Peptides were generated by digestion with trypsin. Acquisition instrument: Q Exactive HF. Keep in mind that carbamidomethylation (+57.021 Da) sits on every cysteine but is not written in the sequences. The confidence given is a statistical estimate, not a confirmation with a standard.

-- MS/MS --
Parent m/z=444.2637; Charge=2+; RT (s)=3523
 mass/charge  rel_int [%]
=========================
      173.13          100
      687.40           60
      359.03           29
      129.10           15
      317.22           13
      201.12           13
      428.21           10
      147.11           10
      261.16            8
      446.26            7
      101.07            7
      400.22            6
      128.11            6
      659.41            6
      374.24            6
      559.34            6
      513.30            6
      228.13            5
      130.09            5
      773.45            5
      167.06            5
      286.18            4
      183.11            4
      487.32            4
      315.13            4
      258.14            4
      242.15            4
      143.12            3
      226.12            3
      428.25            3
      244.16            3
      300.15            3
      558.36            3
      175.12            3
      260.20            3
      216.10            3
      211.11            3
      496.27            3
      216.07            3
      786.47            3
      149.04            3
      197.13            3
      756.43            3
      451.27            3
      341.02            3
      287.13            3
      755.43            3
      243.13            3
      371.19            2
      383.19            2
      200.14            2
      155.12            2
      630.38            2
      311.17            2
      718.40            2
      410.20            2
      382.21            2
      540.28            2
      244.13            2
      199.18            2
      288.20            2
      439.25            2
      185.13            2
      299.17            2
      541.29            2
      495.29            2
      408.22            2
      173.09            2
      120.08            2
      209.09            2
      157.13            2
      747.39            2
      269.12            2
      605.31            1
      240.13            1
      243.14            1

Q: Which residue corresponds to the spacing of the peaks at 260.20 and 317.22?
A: A difference of 57.02 is observed; it matches glycine (G), residue mass 57.02.

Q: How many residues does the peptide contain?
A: Residue count: 9.

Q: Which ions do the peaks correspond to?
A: y1 +K (147.11); y2 +I (260.20); y3 +G (317.22); y4 +E (446.26); y5 +I (559.34); y6 +A (630.38); y7 +G (687.40); y8 +V (786.47); b2 +TV (201.12); b3 +G (258.14); y1-H2O (129.10); y1-NH3 (130.09); y4-H2O (428.25); b2-H2O (183.11); b3-H2O (240.13); b4-H2O (311.17); a2 (173.13); internal AI-CO (157.13); internal AI (185.13); internal VGA (228.13); internal GAI (242.15); internal IE (243.13); internal IEG (300.15); internal GAIE (371.19)

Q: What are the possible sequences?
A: {"TVGAIEGIK": "99%"}

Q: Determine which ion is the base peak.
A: The peak at m/z 173.13 is the ion a2, which here means the first 2 residues (TV), charge 1+, minus CO.